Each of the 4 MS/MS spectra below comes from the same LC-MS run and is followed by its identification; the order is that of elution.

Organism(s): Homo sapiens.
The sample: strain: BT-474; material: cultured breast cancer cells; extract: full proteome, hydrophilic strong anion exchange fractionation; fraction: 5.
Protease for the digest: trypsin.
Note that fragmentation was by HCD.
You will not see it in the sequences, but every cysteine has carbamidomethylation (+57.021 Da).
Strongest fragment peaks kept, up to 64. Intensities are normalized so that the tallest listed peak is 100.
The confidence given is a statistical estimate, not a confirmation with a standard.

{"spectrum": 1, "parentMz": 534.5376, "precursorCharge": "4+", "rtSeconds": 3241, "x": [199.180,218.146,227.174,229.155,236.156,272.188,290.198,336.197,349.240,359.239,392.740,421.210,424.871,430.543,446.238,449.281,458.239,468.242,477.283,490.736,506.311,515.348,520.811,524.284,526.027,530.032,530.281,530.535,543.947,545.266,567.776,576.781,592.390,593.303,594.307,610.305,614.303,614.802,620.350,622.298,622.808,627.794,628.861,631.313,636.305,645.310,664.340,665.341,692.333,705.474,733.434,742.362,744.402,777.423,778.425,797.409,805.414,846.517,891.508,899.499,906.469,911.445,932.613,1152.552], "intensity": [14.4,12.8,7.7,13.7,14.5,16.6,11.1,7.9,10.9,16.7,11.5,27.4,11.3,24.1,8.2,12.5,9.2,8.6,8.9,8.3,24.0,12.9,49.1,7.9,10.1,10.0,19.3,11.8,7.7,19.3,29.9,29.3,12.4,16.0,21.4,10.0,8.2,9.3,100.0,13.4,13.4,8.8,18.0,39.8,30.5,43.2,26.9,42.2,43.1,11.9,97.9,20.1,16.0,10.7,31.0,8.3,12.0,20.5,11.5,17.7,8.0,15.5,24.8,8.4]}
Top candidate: [Carbamyl]-RPIMSNHTATHILNFALR [99%]
Source protein: Alanine--tRNA ligase, cytoplasmic (AARS1, P49588)
Peak labels: y5 = 620.350 | y6 = 733.434 | b11++ = 645.310 | b11-H2O++ = 636.305 | b10-H2O++ = 567.776 | b10++ = 576.781 | b11+++ = 430.543 | y4 = 506.311 | y7 = 846.517 | b6 = 742.362 | precursor-NH3++++ = 530.281 | y11++ = 628.861 | y3 = 359.239 | internal IL-CO = 199.180 | precursor-NH3++++ iso1 = 530.535 | b5-H2O = 610.305 | precursor-H2O++++ = 530.032 | b12+++ = 468.242 | b10 = 1152.552 | b8++ = 490.736 | internal LNFA = 446.238 | b14+++ = 543.947 | internal IL = 227.174

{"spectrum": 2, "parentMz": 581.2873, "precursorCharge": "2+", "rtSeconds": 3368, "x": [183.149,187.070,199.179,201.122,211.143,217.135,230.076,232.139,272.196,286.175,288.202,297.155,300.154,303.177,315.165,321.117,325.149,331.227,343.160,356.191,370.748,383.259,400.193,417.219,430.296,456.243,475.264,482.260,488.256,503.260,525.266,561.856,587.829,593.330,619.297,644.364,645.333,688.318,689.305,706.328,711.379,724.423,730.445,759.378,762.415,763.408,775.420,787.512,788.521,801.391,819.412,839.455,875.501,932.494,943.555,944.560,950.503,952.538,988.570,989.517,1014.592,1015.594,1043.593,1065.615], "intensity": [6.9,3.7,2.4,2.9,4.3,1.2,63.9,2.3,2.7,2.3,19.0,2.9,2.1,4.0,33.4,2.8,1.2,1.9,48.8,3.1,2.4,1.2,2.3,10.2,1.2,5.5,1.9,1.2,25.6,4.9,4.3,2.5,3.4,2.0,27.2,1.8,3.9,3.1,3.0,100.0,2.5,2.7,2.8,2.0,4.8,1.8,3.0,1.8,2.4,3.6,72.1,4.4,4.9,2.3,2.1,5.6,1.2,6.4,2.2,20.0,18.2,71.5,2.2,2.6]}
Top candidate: [Carbamyl]-EGLLSMANAGR [99%]
Source protein: Peptidyl-prolyl cis-trans isomerase D (PPID, Q08752)
Peak labels: y7 = 706.328 | y8 = 819.412 | b2 = 230.076 | b3 = 343.160 | a3 = 315.165 | y6 = 619.297 | y5 = 488.256 | y10 = 989.517 | y4 = 417.219 | b4 = 456.243 | b5-H2O = 525.266 | y3 = 303.177 | y7-H2O = 688.318 | y7-NH3 = 689.305 | internal LS = 201.122 | y4-NH3 = 400.193 | y9 = 932.494 | y2 = 232.139 | b3-H2O = 325.149

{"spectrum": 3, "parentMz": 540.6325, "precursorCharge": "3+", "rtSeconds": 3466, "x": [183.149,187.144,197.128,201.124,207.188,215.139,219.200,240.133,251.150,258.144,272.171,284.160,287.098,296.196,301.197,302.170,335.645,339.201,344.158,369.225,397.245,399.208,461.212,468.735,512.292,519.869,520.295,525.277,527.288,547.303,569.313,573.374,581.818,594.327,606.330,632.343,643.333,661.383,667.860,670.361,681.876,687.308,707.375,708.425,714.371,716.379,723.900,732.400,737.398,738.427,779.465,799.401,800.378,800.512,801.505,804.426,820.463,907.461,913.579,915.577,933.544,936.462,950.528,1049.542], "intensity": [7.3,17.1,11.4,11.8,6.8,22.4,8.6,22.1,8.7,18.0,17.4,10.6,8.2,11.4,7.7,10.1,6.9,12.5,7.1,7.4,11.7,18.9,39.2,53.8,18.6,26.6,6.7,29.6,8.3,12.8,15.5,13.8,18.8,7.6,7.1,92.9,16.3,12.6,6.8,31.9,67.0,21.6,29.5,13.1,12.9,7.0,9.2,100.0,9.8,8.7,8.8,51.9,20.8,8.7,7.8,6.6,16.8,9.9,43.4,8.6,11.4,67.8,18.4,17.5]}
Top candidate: [Carbamyl]-ITVTLLHETGSHIR [99%]
Source protein: Kinesin-like protein KIF1A (KIF1A, Q12756)
Peak labels: y13++ = 732.400 | y11++ = 632.343 | y8 = 936.462 | y12++ = 681.876 | y8++ = 468.735 | y7 = 799.401 | y6 = 670.361 | y9++ = 525.277 | internal TL = 215.139 | b2-H2O = 240.133 | y10++ = 581.818 | y4 = 512.292 | b8 = 950.528 | b2 = 258.144 | y9 = 1049.542 | internal TL-CO = 187.144 | y5 = 569.313 | b3-H2O = 339.201 | internal TV = 201.124 | internal TL-H2O = 197.128 | internal TVT-H2O = 284.160 | internal TVT = 302.170 | internal LH = 251.150

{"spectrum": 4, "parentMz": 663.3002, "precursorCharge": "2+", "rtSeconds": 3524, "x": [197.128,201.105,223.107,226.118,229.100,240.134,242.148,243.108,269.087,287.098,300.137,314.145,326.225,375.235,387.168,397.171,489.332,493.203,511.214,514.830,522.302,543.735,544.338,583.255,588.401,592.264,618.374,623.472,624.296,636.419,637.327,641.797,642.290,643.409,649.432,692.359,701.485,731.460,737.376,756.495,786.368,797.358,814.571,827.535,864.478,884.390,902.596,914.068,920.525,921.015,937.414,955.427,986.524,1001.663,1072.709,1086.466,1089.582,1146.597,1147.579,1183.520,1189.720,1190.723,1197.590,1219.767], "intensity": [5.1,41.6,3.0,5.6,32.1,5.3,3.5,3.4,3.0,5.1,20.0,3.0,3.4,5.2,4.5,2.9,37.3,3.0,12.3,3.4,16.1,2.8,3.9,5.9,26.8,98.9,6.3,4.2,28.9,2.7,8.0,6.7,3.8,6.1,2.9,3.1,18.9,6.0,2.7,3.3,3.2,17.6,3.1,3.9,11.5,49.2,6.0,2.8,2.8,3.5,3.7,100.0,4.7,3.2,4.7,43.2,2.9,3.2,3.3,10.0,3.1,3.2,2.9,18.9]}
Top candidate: [Carbamyl]-VPMASCDFSIR [99%]
Source protein: Lysosomal acid glucosylceramidase (GBA1, P04062)
Peak labels: y8 = 955.427 | y10++ = 592.264 | y7 = 884.390 | y9 = 1086.466 | internal PM-CO = 201.105 | internal PM = 229.100 | internal PMA = 300.137 | y6 = 797.358 | y4 = 522.302 | y10 = 1183.520 | y5 = 637.327 | y10-H2O++ = 583.255 | b2 = 240.134 | y3 = 375.235 | internal PMAS = 387.168 | y8-H2O = 937.414 | y9++ = 543.735